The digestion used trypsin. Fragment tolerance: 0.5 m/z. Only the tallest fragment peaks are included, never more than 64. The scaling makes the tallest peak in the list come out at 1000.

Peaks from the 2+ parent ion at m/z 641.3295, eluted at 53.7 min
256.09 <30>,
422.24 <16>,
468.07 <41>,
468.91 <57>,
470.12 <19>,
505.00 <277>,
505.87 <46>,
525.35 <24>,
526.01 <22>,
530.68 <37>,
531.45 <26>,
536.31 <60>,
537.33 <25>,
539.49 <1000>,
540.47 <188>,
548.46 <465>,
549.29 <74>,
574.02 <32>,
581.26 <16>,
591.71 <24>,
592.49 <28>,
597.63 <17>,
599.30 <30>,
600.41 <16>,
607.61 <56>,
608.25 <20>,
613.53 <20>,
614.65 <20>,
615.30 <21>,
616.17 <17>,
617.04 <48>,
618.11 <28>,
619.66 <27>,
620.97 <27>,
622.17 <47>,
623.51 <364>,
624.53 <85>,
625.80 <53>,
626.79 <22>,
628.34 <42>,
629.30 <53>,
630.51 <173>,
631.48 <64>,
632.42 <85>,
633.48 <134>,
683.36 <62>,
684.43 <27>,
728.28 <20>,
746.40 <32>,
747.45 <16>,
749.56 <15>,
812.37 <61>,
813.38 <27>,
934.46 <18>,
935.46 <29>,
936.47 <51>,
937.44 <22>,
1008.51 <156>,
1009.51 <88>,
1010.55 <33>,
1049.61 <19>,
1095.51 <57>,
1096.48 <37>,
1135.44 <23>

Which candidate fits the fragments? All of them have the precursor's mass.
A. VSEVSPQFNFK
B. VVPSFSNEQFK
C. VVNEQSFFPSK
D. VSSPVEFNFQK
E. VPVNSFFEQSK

Result: D, VSSPVEFNFQK. Compare the matched b and y ions: 6 for A, 5 for B, 3 for C, 13 for D and 2 for E.

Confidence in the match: 0.99
Peak labels:
539.49 → y(9)-H2O²⁺
548.46 → y(9)²⁺
505.00 → y(8)²⁺
1008.51 → y(8)
1009.51 → y(8) isotope
632.42 → p-H2O²⁺
683.36 → y(5)
812.37 → y(6)
536.31 → y(4)
1095.51 → y(9)
1096.48 → y(9) isotope
746.40 → b(7)
599.30 → b(6)
256.09 → b(3)-H2O
684.43 → y(5) isotope
813.38 → y(6) isotope
537.33 → y(4) isotope
1135.44 → b(10)
728.28 → b(7)-H2O
747.45 → b(7) isotope
422.24 → y(3)
600.41 → b(6) isotope
581.26 → b(6)-H2O